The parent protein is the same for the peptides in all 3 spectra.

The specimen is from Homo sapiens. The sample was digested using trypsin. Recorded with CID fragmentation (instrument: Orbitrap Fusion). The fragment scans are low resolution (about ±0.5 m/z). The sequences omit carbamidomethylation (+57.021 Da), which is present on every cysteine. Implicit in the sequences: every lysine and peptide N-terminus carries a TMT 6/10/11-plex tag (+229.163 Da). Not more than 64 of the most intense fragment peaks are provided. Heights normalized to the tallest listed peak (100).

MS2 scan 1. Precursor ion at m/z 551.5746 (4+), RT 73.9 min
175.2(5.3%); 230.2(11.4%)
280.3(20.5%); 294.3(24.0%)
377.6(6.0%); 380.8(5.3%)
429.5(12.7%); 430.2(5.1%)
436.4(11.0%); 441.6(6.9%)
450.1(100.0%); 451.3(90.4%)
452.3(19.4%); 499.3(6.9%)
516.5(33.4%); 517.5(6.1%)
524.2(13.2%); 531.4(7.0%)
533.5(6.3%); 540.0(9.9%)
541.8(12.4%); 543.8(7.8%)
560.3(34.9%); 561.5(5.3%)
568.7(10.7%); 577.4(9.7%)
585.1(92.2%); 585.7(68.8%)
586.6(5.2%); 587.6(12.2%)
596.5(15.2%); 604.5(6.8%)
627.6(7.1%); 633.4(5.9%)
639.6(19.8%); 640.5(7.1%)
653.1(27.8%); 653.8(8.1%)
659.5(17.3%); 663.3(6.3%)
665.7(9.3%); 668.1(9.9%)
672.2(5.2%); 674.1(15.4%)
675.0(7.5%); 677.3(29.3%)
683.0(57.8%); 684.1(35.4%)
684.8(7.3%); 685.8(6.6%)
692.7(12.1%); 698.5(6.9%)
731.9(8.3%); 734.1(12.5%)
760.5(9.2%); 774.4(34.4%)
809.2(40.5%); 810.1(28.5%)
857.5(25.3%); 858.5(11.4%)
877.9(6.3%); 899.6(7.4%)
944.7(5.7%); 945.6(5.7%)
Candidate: KPSQPPPRPPPDYLR (confident, 99%)
Annotated peaks:
| m/z | ion |
|---|---|
| 585.1 | b12^3+ |
| 451.3 | y3 |
| 809.2 | y14^2+ |
| 677.3 | b14^3+ |
| 653.1 | y11^2+ |
| 857.5 | y7 |
| 294.3 | b1^2+ |
| 639.6 | b13^3+ |
| 452.3 | y3 iso1 |
| 674.1 | b8^2+ |
| 429.5 | y7^2+ |
| 858.5 | y7 iso1 |
| 540.0 | y14^3+ |
| 760.5 | y6 or y13^2+ |
| 899.6 | b4 |
| 604.5 | y10^2+ |
| 663.3 | y5 |
| 380.8 | y6^2+ |
| 175.2 | y1 |

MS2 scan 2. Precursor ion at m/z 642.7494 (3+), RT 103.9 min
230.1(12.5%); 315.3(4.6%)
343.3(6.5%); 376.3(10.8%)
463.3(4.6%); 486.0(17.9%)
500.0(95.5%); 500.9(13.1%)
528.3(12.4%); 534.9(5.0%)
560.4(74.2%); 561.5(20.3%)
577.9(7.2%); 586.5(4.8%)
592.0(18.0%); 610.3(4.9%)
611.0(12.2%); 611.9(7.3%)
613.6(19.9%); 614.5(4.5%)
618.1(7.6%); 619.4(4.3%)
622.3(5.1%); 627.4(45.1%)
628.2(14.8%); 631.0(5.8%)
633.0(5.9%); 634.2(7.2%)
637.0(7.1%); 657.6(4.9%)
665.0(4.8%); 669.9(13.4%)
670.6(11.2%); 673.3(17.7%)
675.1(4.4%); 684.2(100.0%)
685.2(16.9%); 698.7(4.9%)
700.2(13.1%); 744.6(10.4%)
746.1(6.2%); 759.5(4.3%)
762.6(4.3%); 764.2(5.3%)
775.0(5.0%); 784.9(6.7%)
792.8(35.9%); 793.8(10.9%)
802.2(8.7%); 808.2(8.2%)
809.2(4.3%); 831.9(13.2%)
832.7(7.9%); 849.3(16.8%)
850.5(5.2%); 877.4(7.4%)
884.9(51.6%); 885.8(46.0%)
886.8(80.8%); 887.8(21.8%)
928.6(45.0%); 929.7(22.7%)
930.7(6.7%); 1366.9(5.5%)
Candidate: LGQLKPSALPSK (confident, 99%)
Annotated peaks:
| m/z | ion |
|---|---|
| 684.2 | b9^2+ |
| 500.0 | b5^2+ |
| 560.4 | y3 |
| 627.4 | b8^2+ |
| 928.6 | y7 |
| 792.8 | y11^2+ |
| 929.7 | y7 iso1 |
| 561.5 | y3 iso1 |
| 592.0 | b7^2+ |
| 673.3 | y4 |
| 700.2 | y9^2+ |
| 528.3 | b3 |
| 376.3 | y1 |
| 744.6 | y5 |
| 343.3 | b1 |
| 1366.9 | b9 |
| 764.2 | y10^2+ |
| 463.3 | y2 |
| 315.3 | a1 |
| 675.1 | b9-H2O^2+ |

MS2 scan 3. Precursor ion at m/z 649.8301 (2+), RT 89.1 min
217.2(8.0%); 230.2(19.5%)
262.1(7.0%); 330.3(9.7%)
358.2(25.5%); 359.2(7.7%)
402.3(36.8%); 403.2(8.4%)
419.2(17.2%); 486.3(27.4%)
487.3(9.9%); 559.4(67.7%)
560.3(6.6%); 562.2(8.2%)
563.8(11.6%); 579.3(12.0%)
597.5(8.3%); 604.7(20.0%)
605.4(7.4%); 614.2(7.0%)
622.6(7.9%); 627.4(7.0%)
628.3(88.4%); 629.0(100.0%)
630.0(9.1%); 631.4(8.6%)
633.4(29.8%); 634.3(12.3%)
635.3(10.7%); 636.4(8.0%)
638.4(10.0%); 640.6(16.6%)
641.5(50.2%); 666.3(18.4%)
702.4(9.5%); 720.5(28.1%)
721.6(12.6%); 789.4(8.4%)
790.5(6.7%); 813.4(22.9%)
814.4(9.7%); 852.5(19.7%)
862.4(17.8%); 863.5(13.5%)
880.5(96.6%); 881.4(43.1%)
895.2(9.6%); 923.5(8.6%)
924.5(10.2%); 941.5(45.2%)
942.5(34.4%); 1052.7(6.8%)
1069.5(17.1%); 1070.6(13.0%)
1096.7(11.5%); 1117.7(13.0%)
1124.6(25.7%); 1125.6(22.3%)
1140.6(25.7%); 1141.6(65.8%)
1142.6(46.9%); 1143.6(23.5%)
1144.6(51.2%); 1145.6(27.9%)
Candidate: QQFSCPFR (confident, 99%)
Annotated peaks:
| m/z | ion |
|---|---|
| 880.5 | b5 |
| 941.5 | y7 |
| 881.4 | b5 iso1 |
| 402.3 | y3-NH3 |
| 942.5 | y7 iso1 |
| 633.4 | b3 |
| 720.5 | b4 |
| 486.3 | b2 |
| 1124.6 | b7 |
| 358.2 | b1 |
| 813.4 | y6 |
| 1125.6 | b7 iso1 |
| 852.5 | a5 |
| 666.3 | y5 |
| 862.4 | b5-H2O |
| 419.2 | y3 |
| 721.6 | b4 iso1 |
| 634.3 | b3 iso1 |
| 579.3 | y4 |
| 487.3 | b2 iso1 |
| 330.3 | a1 |
| 814.4 | y6 iso1 |
| 702.4 | b4-H2O |
| 923.5 | y7-H2O |
| 403.2 | y3-NH3 iso1 |
| 359.2 | b1 iso1 |
| 605.4 | a3 |

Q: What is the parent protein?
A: Disintegrin and metalloproteinase domain-containing protein 19 (ADAM19, Q9H013).

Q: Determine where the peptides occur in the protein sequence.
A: LGQLKPSALPSK (730-741), QQFSCPFR (744-751), KPSQPPPRPPPDYLR (785-799).

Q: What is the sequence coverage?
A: 35/955 residues (4%).